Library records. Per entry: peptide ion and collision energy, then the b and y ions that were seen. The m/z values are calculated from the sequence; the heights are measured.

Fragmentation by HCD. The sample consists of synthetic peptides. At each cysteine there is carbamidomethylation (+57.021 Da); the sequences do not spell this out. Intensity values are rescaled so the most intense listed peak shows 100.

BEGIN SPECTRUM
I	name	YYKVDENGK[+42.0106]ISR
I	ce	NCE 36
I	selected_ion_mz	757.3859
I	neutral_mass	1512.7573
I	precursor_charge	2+
175.12;10(y1)  262.15;8(y2)  327.13;7(b2)  375.24;6(y3)
455.23;2(b3)  545.34;3(y4)  554.30;14(b4)  594.32;23(y10^2+)
602.36;17(y5)  669.32;2(b5)  675.85;4(y11^2+)  716.40;24(y6)
845.45;49(y7)  960.47;100(y8)  1059.54;95(y9)  1187.64;35(y10)
1350.70;3(y11)
END SPECTRUM

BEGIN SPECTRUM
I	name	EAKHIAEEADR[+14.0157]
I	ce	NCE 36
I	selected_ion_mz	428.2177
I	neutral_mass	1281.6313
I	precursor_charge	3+
188.10;1(y3^2+)  189.13;100(y1)  201.09;18(b2)  233.62;2(b4^2+)
304.16;26(y2)  329.18;3(b3)  375.20;76(y3)  466.24;15(b4)
477.74;6(y8^2+)  504.24;77(y4)  579.32;3(b5)  633.28;69(y5)
650.36;2(b6)  704.32;74(y6)  817.41;14(y7)  954.46;3(y8)
END SPECTRUM

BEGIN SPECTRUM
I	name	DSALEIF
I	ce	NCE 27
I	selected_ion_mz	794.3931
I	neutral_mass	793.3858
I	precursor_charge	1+
166.09;3(y1)  274.10;8(b3)  279.17;4(y2)  387.19;22(b4)
408.21;8(y3)  516.23;100(b5)  521.30;3(y4)  629.31;78(b6)
END SPECTRUM

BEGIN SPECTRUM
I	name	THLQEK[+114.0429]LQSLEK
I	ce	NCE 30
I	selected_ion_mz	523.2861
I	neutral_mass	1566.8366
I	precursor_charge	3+
147.11;46(y1)  239.11;84(b2)  276.16;25(y2)  302.67;2(y5^2+)
352.20;36(b3)  359.21;6(y6^2+)  389.24;13(y3)  426.22;29(b6^2+)
476.27;80(y4)  480.26;34(b4)  482.76;13(b7^2+)  544.80;3(y8^2+)
546.79;8(b8^2+)  590.31;3(b9^2+)  604.33;100(y5)  609.30;36(b5)
665.37;26(y10^2+)  711.37;4(b11^2+)  717.41;100(y6)  733.90;7(y11^2+)
851.44;21(b6)  959.55;9(y7)  964.52;7(b7)  1088.59;9(y8)
END SPECTRUM

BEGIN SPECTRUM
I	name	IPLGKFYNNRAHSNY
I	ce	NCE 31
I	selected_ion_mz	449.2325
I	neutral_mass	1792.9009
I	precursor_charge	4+
211.14;37(b2)  374.18;7(y6^2+)  431.20;13(y7^2+)  467.26;34(b8^2+)
471.89;14(y11^3+)  488.22;27(y8^2+)  490.90;46(y12^3+)  528.60;84(y13^3+)
560.95;100(y14^3+)  569.75;37(y9^2+)  602.34;3(b10^2+)  643.29;70(y10^2+)
707.34;14(y11^2+)  735.85;76(y12^2+)  747.35;18(y6)  792.39;22(y13^2+)
861.40;10(y7)  975.44;14(y8)  1138.50;13(y9)  1285.57;5(y10)
END SPECTRUM

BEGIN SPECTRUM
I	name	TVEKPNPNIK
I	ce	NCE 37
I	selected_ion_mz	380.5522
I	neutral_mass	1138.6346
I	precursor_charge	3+
147.11;19(y1)  201.12;19(b2)  260.20;16(y2)  330.17;1(b3)
341.70;6(y6^2+)  374.24;10(y3)  405.75;3(y7^2+)  471.29;100(y4)
585.34;17(y5)  682.39;57(y6)  810.48;5(y7)
END SPECTRUM

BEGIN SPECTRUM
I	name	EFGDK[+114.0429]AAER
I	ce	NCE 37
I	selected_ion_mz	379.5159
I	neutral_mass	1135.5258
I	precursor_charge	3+
175.12;64(y1)  277.12;1(b2)  304.16;30(y2)  375.20;86(y3)
446.24;100(y4)  688.37;3(y5)  803.40;4(y6)  860.42;2(y7)
END SPECTRUM

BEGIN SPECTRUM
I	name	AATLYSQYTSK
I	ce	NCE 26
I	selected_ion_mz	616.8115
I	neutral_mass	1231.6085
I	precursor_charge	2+
143.08;14(b2)  147.11;3(y1)  234.14;8(y2)  244.13;41(b3)
335.19;10(y3)  357.21;11(b4)  438.71;6(y7^2+)  495.25;5(y8^2+)
498.26;8(y4)  520.28;4(b5)  545.77;10(y9^2+)  581.29;1(y10^2+)
626.31;8(y5)  713.35;54(y6)  876.41;100(y7)  989.49;21(y8)
1090.54;13(y9)
END SPECTRUM

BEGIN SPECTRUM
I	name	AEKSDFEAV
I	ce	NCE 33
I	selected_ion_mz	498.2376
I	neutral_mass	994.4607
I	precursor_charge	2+
118.09;100(y1)  189.12;73(y2)  201.09;19(b2)  266.12;2(b5^2+)
329.18;7(b3)  339.66;3(b6^2+)  398.20;5(y7^2+)  404.18;5(b7^2+)
416.21;7(b4)  531.24;23(b5)  678.31;54(b6)  795.39;10(y7)
807.35;41(b7)  878.39;15(b8)  924.43;1(y8)
END SPECTRUM